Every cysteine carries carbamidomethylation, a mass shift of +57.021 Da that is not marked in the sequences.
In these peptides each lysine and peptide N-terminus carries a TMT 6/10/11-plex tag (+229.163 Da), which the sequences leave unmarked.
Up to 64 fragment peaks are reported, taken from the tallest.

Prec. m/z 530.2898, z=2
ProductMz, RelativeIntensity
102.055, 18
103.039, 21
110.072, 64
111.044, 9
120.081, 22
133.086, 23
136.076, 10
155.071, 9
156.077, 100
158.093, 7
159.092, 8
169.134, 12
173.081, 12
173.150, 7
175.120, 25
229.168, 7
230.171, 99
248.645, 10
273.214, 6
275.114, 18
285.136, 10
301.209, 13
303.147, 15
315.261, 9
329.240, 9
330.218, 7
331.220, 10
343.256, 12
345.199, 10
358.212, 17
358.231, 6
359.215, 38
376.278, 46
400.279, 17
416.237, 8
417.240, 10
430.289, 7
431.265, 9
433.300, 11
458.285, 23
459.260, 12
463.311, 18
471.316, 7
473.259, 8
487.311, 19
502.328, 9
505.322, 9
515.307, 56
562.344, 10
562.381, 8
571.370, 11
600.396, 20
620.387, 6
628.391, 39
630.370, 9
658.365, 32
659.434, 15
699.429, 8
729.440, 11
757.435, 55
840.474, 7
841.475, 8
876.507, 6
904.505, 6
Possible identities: {"EVGIEFH": 0.98}
Modifications: only the fixed ones; Elemental formula: C46[13C]4H75N10[15N]O14; Precursor error: +4.8 ppm; Backbone bonds with an ion: 6 of 6; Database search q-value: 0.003; Protein: Aminotransferase class I and II (Dhaf_3098, B8G060)
Matched peaks: 156.077 -> y1+ | 303.147 -> y2+ | 359.215 -> b1+ | 458.285 -> b2+ | 515.307 -> b3+ | 628.391 -> b4+ | 757.435 -> b5+ | 904.505 -> b6+ | 285.136 -> y2-H2O+ | 331.220 -> a1+ | 430.289 -> a2+ | 487.311 -> a3+ | 600.396 -> a4+ | 729.440 -> a5+ | 876.507 -> a6+ | 102.055 -> E immonium | 110.072 -> H immonium | 120.081 -> F immonium | 230.171 -> cleaved tag

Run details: Organism of origin: Desulfitobacterium hafniense DCB-2. Experimental condition: strain: DCB-2; material: cells; extract: OFF-Gel peptide fraction; fraction: 02. Proteins were proteolysed with trypsin. Recorded with HCD fragmentation (instrument: Orbitrap Fusion Lumos).